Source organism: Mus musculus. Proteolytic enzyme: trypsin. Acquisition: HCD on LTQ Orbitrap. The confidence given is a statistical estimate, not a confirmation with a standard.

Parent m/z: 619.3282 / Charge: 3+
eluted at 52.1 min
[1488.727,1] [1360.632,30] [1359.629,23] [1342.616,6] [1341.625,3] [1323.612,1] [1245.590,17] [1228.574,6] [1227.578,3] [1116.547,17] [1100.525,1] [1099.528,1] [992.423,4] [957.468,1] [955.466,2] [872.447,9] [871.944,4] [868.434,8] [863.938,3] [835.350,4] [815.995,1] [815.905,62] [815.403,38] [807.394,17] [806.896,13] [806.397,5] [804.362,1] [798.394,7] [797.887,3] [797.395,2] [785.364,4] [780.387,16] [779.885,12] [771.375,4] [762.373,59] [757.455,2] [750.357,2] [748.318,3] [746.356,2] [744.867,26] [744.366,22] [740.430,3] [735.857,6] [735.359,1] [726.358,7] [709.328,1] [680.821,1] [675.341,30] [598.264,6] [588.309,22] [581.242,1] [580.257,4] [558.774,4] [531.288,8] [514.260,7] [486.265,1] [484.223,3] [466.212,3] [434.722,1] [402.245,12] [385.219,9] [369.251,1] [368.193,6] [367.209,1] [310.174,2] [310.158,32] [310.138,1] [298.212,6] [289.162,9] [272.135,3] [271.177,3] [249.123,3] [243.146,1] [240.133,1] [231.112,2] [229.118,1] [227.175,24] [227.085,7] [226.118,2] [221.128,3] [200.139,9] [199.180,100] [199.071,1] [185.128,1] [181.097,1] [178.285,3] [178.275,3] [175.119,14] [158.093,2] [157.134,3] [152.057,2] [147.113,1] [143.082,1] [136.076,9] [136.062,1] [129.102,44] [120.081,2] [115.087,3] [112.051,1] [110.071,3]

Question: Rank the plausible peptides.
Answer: LIAAKNEK[+226.0776]SSGELNR
Estimated confidence: 90%

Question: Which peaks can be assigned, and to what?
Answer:
ion	m/z
a2	199.180
y13++ isotope	815.905
y7	762.373
y13++	815.403
y6	675.341
y10 isotope	1360.632
y11++ isotope	744.867
b2	227.175
y10	1359.629
y11++	744.366
y5	588.309
y8	1116.547
y13-NH3++ isotope	807.394
y9	1245.590
y12++ isotope	780.387
y1	175.119
y13-NH3++	806.896
y12++	779.885
y3	402.245
internal AK	200.139
y3-NH3	385.219
y2	289.162
y4	531.288
internal KNEK[+226.0776]	726.358
y4-NH3	514.260
b3	298.212
y11-NH3++	735.857
y10-NH3	1342.616
internal NEK[+226.0776]	598.264
y13-H2O++	806.397
y12-NH3++	771.375
y8++	558.774
internal NEK[+226.0776]-H2O	580.257
y14++	871.944
y9-H2O	1227.578
y10-H2O	1341.625
y2-NH3	272.135
internal IA-CO	157.134
internal EK[+226.0776]-H2O	466.212
b7	740.430
internal AAK	271.177
internal AA-CO	115.087
internal EK[+226.0776]	484.223
y1-NH3	158.093
internal IA	185.128
internal KN	243.146
y11-H2O++	735.359
internal AA	143.082
y8-NH3 isotope	1100.525
y8-NH3	1099.528
b4	369.251

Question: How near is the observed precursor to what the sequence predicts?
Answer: Theoretical m/z = 619.3280, thus error = +0.3 ppm.